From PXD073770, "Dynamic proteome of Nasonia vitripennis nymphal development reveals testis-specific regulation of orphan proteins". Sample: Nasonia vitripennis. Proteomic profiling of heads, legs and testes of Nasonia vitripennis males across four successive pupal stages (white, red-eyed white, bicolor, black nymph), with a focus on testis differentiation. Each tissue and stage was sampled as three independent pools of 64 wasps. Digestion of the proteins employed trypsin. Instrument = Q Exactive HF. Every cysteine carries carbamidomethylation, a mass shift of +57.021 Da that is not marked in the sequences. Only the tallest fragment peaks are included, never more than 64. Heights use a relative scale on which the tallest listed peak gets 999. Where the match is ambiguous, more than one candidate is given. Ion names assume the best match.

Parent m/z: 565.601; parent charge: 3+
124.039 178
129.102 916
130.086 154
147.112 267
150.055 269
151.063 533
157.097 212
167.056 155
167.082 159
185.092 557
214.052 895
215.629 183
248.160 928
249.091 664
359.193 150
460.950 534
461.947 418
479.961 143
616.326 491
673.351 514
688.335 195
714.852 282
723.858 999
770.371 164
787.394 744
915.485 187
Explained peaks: 723.858 -> y14++; 248.160 -> y2+; 129.102 -> y1-H2O+; 787.394 -> y8+; 249.091 -> b2+; 185.092 -> b2-CH4SO+; 673.351 -> y7+; 616.326 -> y6+; 714.852 -> y14-H2O++; 147.112 -> y1+; 688.335 -> y13++; 915.485 -> y9+; 770.371 -> y8-NH3+; 130.086 -> y1-NH3+; 359.193 -> y3-H2O+
Rank 1: TM[Oxidation]ATETEKNGPAAETK - confident
PTMs: oxidation on M2 | Formula: C68H115N19O29S | Calculated mass: 1693.7829 Da | Matched intensity: 66% | Cleavages seen: 8 of 15 | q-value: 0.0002 | Observed mass: 1693.781 Da | Order not shown by the fragments: T1-M2, T4-E7, P11-E14